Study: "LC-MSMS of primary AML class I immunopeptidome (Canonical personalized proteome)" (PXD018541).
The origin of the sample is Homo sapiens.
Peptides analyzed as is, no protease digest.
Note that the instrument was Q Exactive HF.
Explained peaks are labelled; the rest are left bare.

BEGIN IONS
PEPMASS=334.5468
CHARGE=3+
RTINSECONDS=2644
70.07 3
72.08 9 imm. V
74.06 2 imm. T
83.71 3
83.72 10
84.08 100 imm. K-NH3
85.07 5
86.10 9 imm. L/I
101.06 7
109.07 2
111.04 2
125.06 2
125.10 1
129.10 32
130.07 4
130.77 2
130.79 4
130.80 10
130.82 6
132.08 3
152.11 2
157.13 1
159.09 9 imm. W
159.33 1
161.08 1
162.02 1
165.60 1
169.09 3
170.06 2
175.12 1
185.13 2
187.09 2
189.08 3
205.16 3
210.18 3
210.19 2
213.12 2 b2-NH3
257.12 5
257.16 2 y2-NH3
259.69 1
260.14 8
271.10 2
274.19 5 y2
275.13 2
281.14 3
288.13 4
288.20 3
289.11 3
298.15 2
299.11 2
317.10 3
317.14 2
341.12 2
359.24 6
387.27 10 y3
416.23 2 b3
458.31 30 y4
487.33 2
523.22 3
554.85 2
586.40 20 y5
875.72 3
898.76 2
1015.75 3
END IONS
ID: KTWKAIRV [99%]
Formula: C47H80N14O10
Calculated mass: 1000.6182 Da
Share of listed intensity explained: 51%
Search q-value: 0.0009
Stretches of unproven order: K1-W3, R7-V8